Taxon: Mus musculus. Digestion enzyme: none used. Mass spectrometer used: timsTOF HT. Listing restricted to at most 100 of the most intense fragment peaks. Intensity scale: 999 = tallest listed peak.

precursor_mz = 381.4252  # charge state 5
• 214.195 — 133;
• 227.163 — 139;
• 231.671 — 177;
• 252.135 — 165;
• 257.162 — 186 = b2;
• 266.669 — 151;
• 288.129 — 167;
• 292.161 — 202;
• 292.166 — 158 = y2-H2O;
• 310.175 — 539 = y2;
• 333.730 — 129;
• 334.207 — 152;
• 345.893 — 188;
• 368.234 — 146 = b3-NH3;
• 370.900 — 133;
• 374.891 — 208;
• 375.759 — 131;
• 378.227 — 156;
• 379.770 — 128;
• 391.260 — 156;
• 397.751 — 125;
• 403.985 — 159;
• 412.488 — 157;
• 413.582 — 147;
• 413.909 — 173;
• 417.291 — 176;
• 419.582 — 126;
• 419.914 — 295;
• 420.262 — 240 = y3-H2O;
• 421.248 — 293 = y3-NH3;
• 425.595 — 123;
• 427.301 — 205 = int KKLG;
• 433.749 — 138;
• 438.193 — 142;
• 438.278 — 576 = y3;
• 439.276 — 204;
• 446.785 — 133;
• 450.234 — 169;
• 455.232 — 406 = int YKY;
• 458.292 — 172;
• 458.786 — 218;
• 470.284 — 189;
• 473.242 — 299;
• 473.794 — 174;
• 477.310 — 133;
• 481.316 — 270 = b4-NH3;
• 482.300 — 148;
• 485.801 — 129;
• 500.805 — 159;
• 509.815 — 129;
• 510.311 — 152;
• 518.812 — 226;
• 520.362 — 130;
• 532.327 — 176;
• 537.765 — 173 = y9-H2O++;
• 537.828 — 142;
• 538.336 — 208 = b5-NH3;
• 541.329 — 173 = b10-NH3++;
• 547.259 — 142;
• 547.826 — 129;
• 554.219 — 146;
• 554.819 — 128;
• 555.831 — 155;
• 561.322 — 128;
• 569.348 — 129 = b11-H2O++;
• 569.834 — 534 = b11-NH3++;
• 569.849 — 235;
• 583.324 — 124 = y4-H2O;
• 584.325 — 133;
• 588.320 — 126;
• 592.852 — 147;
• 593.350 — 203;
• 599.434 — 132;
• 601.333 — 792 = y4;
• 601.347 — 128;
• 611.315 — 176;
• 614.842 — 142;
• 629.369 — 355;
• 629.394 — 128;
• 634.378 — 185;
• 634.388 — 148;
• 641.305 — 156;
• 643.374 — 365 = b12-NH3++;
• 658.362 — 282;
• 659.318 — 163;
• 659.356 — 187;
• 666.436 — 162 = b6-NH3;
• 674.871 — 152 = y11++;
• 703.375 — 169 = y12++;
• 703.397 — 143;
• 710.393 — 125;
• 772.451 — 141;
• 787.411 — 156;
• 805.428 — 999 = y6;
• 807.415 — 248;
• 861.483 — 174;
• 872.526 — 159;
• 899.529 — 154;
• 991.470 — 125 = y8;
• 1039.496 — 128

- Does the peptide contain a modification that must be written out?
  Negative.

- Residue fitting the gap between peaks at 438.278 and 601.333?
  They sit 163.055 apart, and that matches tyrosine (Y) (residue mass 163.063).

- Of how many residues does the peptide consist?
  16 residues long.

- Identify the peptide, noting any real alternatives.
  QKKLGKKTGEGFYKYK
Estimated confidence: 99%